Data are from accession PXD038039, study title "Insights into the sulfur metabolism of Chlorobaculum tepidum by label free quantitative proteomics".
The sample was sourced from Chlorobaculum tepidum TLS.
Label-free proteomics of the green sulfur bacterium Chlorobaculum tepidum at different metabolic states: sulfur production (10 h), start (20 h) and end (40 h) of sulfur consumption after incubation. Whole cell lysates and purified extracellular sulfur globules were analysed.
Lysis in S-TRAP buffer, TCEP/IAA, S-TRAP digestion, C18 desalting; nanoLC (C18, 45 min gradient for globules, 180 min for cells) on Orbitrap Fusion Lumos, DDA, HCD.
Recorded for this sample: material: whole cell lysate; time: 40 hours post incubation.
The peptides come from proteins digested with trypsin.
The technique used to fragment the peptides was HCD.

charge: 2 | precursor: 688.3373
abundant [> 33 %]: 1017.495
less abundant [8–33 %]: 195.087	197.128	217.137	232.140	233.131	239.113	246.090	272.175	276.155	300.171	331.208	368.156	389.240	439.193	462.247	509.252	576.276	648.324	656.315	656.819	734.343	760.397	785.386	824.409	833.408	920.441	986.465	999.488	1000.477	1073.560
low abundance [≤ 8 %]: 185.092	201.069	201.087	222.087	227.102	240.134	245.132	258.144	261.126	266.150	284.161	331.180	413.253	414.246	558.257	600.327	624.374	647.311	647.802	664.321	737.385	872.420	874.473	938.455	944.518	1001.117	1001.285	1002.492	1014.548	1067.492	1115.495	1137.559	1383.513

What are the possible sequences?
GGMLPSVSASAGGER
How sure: high

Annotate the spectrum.
240.134: internal-VSA-H2O | 246.090: b3 | 258.144: internal-VSA | 266.150: internal-PSV-H2O | 284.161: internal-PSV | 509.252: y11++ | 558.257: y6-H2O | 576.276: y6 | 647.311: y7 | 734.343: y8 | 833.408: y9 | 920.441: y10 | 999.488: y11-H2O | 1000.477: y11-NH3 | 1017.495: y11
Likely also present: M[Oxidation]LENSHWMVGR, 2+, precursor 688.31. Ions: 232.140: y2 | 261.126: b2 | 331.208: y3 | 462.247: y4 | 648.324: y5 | 785.386: y6 | 872.420: y7 | 986.465: y8